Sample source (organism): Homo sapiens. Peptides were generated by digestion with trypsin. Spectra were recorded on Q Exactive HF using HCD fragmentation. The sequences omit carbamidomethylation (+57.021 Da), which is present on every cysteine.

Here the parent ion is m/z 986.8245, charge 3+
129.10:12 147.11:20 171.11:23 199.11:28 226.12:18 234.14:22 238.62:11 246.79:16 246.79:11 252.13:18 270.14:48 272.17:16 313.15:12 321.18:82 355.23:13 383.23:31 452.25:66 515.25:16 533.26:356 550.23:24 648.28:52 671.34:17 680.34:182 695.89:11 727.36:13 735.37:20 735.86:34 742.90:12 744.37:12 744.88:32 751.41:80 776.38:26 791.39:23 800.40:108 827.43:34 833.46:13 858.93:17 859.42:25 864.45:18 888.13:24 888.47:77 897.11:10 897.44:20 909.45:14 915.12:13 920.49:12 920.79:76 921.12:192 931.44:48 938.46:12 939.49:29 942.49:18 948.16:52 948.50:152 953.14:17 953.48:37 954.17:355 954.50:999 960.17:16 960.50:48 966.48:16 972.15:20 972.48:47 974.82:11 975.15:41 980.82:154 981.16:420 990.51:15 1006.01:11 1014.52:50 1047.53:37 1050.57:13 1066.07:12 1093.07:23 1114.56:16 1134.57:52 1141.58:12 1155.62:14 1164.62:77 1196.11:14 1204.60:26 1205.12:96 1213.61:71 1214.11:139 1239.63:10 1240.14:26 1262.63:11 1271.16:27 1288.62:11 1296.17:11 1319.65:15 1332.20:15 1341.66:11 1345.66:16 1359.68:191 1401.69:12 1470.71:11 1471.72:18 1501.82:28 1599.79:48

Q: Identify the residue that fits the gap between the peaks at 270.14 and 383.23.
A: The two peaks differ by 113.09; this matches leucine or isoleucine (L/I), residue mass 113.08.

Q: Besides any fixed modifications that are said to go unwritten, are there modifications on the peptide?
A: Yes - phosphorylation on S5.

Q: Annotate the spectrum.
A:
129.10  y_1-H2O
147.11  y_1
171.11  a_2
199.11  b_2
226.12  internal PQ
234.14  y_2
252.13  b_3-H2O
270.14  b_3
313.15  internal PQS
321.18  y_3
355.23  a_4
383.23  b_4
452.25  b_5-H3PO4
515.25  y_5-H2O
533.26  y_5
550.23  b_5
648.28  y_6
671.34  y_13-H2O^2
680.34  y_13^2
727.36  b_13-H2O^2
735.37  y_14-H2O^2
735.86  y_14-NH3^2
744.37  y_14^2
751.41  b_14-H3PO4^2
776.38  y_7
791.39  b_14-H2O^2
800.40  b_14^2
833.46  b_8-H3PO4
858.93  y_16^2
859.42  y_16^2 13C
897.11  y_24^3
897.44  y_24^3 13C
909.45  y_17^2
920.79  y_25^3
921.12  y_25^3 13C
931.44  b_8
953.14  y_26^3
953.48  y_26^3 13C
954.17  p-H3PO4^3
954.50  p-H3PO4^3 13C
980.82  p-H2O^3
981.16  p-NH3^3
990.51  y_9
1006.01  y_19-NH3^2
1014.52  y_19^2
1047.53  y_10
1134.57  y_11
1141.58  b_10
1164.62  b_22-H3PO4^2
1196.11  y_22-H2O^2
1204.60  b_22-H2O^2
1205.12  y_22^2
1213.61  b_22^2
1214.11  b_22^2 13C
1239.63  y_23-H3PO4^2
1240.14  y_23-H3PO4^2 13C
1262.63  y_12
1288.62  y_23^2
1296.17  y_24-H3PO4^2
1319.65  b_24^2
1341.66  y_13-H2O
1359.68  y_13
1470.71  y_14-NH3
1471.72  b_13
1501.82  b_14-H3PO4
1599.79  b_14

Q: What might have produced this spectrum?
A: TPALS[Phospho]PQRPLTTQQPQSGTLKDPDSSK
How sure: 0.99